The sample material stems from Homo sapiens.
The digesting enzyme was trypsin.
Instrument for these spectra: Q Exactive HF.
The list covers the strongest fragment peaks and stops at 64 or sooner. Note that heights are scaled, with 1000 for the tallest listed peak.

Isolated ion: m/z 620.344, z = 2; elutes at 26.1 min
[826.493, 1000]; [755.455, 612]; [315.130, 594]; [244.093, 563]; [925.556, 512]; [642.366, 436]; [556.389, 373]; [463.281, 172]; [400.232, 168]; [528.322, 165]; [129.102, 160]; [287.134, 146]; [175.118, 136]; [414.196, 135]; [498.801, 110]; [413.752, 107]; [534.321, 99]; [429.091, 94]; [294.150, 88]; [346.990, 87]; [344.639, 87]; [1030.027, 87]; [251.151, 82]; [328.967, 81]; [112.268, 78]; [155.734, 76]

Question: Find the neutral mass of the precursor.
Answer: First m/z − 1.00728, then × 2: 1238.673 Da.

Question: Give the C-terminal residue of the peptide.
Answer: Arginine, written R.

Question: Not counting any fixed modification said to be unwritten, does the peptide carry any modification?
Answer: No, none.

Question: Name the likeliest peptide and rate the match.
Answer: GDAAVALNKGPAR (confidence 99%)

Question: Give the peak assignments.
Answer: 175.118 -> y1, 244.093 -> b3, 287.134 -> a4, 315.130 -> b4, 400.232 -> y4, 413.752 -> y8++, 414.196 -> b5, 463.281 -> y9++, 498.801 -> y10++, 528.322 -> y5, 534.321 -> y11++, 642.366 -> y6, 755.455 -> y7, 826.493 -> y8, 925.556 -> y9

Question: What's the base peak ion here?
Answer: That's y8 at m/z 826.493, in other words the last 8 residues (ALNKGPAR), charge 1+.

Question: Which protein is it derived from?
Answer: Ras-related protein Rab-17 (RAB17, Q9H0T7), residues 193 to 205.